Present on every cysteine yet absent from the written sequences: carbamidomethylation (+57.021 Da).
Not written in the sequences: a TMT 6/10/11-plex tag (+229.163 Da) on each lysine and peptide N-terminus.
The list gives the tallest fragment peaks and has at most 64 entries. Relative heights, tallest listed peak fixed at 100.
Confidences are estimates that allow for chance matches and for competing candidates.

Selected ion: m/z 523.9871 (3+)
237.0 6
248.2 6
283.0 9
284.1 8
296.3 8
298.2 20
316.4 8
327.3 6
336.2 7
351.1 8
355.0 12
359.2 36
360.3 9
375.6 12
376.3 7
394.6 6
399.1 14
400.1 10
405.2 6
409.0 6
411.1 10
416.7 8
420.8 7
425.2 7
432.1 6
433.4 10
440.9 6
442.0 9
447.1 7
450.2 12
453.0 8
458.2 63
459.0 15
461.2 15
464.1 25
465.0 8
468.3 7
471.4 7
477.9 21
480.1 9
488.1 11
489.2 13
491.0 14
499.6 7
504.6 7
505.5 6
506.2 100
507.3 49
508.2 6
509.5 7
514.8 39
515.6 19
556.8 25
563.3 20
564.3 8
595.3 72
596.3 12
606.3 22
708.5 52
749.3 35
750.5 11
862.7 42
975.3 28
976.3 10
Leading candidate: GLYWLLHVIAR (confidence 99%)
Modifications: only the fixed ones
Theoretical neutral mass: 1568.9394 Da
Mass error: +0.0 ppm
Explained intensity: 47%
Bonds covered: 6 of 10
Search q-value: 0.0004
Species: Homo sapiens
Residues the ladder does not order: G1-Y3, I9-R11
Annotation: 359.2: y3, 458.2: y4, 595.3: y5, 298.2: y5++, 708.5: y6, 355.0: y6++, 411.1: y7++, 563.3: b3, 749.3: b4, 862.7: b5, 975.3: b6, 488.1: b6++, 556.8: b7++, 606.3: b8++, 360.3: y3 iso1, 459.0: y4 iso1, 564.3: b3 iso1, 596.3: y5 iso1, 976.3: b6 iso1

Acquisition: Sample species: Homo sapiens. Conditions of this sample: material: cells (streptavidin-enriched proximity-labeled proteins); genotype: doxycycline-inducible AT1R-APEX overexpression; extract: biotin-streptavidin enrichment; method: TMT multiplexed labeling, Orbitrap. Digest: trypsin. Frag. method: CID. Expect fragment mass errors of up to 0.5 m/z.